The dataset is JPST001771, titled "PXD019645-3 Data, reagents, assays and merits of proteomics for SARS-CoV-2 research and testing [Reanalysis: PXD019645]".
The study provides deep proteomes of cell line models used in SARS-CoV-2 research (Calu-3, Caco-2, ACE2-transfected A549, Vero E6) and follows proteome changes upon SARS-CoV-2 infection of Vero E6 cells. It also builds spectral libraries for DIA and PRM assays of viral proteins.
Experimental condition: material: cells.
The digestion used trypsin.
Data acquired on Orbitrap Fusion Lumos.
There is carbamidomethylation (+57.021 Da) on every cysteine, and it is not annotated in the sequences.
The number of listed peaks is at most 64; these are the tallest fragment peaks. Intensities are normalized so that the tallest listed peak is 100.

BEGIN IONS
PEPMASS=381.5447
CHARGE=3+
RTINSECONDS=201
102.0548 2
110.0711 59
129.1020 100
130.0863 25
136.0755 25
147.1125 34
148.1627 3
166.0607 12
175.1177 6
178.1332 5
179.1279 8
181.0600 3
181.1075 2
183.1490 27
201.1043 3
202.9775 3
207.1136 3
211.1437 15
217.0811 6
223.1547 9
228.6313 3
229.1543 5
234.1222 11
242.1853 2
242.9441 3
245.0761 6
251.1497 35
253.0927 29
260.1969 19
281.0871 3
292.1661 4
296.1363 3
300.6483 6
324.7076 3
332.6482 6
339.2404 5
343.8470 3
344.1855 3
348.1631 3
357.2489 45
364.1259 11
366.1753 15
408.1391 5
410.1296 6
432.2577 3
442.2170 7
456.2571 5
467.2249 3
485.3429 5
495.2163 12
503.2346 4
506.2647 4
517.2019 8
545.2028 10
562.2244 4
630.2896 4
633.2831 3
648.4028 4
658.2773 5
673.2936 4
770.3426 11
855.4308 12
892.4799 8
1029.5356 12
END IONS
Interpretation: LHDEYKPLK - 99%
Chemical formula: C53H83N13O15; Monoisotopic mass: 1141.6132 Da; Precursor mass error: -0.8 ppm; Explained intensity: 77%; Bonds covered: 8 of 8; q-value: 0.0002; Neutral mass: 1141.612 Da
Peaks accounted for: 102.0548 imm E | 110.0711 imm H | 129.1020 y1-H2O | 130.0863 y1-NH3 | 136.0755 imm Y | 147.1125 y1 | 179.1279 y3^2 | 183.1490 int. PL-CO | 211.1437 int. PL | 217.0811 int. DE-CO | 223.1547 a2 | 242.1853 y2-H2O | 245.0761 int. DE | 251.1497 b2 | 253.0927 int. HD | 260.1969 y2 | 292.1661 int. YK | 324.7076 y5^2 | 339.2404 y3-H2O | 343.8470 y8^3 | 348.1631 b3-H2O | 357.2489 y3 | 366.1753 b3 | 408.1391 int. DEY | 442.2170 b7^2 | 467.2249 a4 | 485.3429 y4 | 495.2163 b4 | 506.2647 y8-H2O^2 | 630.2896 a5 | 648.4028 y5 | 658.2773 b5 | 892.4799 y7 | 1029.5356 y8